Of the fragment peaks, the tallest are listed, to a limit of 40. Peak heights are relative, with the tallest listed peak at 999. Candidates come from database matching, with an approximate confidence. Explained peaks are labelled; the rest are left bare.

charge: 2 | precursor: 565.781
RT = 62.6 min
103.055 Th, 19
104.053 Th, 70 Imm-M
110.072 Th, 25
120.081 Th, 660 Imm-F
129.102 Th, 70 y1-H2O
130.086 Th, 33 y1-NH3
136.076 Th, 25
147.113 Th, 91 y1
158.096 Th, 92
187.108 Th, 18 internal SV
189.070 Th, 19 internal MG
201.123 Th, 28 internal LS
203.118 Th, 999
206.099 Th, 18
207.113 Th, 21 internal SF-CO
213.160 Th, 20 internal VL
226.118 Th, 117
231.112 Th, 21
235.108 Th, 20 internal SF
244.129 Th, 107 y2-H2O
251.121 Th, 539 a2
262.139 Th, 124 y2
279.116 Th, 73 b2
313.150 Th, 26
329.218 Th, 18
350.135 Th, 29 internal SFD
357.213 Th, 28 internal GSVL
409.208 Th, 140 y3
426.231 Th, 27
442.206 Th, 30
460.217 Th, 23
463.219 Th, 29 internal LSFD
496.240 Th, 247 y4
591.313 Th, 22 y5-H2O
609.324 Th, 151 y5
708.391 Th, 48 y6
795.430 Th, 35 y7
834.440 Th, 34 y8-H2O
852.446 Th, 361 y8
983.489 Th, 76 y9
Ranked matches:
1. FMGSVLSFDK [99%]
Formula: C52H79N11O15S
Calculated monoisotopic mass: 1129.5478 Da
From protein: FACT complex subunit Ssrp1 (Ssrp, Q05344)
Residues: 114-123
Organism: Drosophila melanogaster
Precursor neutral mass: 1129.547 Da
Stretches of unproven order: none

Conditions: Origin (species): Drosophila melanogaster. Proteins were subjected to digestion with trypsin. Spectra from Q Exactive, fragmentation method HCD.